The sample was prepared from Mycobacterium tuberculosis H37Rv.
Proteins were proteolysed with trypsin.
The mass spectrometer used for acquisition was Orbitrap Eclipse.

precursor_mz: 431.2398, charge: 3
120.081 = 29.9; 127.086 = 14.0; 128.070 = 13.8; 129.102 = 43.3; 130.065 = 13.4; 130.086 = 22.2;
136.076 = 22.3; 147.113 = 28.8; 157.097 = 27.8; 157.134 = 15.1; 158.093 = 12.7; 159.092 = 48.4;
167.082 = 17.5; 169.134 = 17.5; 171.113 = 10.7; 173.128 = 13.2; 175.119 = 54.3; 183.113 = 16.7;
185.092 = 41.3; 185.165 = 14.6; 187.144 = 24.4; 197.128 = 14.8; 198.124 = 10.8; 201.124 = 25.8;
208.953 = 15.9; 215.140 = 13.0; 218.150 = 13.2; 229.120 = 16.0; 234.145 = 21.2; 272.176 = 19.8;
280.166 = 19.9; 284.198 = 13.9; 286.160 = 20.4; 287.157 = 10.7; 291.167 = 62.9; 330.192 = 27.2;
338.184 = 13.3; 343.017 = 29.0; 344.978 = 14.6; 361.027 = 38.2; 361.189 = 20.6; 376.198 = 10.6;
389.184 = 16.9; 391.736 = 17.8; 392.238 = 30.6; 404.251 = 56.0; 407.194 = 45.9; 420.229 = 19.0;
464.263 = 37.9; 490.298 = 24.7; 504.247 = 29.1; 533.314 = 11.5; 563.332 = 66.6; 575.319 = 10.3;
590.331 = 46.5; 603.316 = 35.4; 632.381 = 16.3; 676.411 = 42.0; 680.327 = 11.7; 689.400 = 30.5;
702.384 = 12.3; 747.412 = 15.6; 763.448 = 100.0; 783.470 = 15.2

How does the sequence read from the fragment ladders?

The neutral mass is 1290.698 Da for the 3+ precursor at m/z 431.2398.

y series | from C-terminus | start H2O + H+ (19.018):
y1 147.113: +128.095 = K
y2 234.145: +87.032 = S
y3 291.167: +57.022 = G
y4 404.251: +113.084 = L/I
y5 590.331: +186.080 = W
y6 689.400: +99.069 = V
Final y -> MH+: 602.30 = an unassigned stretch

b ladder, read from the N-terminal end, beginning with a proton (1.007):
b ion 407.194: +406.187 = an unassigned stretch
b ion 504.247: +97.053 = P
b ion 603.316: +99.069 = V
b ion 702.384: +99.068 = V

The steps fix [406.187 Da]PVVWLGSK, where a mass stands for residues that they leave open. Leu and Ile weigh the same, so both are written L.

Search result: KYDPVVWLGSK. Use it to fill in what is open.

KYD weighs 406.185, for the gap of 406.187.
Calculated mass 1290.697 Da; observed 1290.698 Da.

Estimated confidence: 99%
Labelled peaks: 129.102 [y(1)-H2O], 130.086 [y(1)-NH3], 136.076 [immonium Y], 147.113 [y(1)], 159.092 [immonium W], 234.145 [y(2)], 287.157 [y(5)-NH3^2], 291.167 [y(3)], 389.184 [b(3)-H2O], 404.251 [y(4)], 407.194 [b(3)], 504.247 [b(4)], 575.319 [a(5)], 590.331 [y(5)], 603.316 [b(5)], 689.400 [y(6)], 702.384 [b(6)]
Probable second peptide in the scan: LDVLAMAK/2 at m/z 430.75, with 218.150 [y(2)], 229.120 [b(2)], 420.229 [y(4)], 533.314 [y(5)], 632.381 [y(6)], 747.412 [y(7)]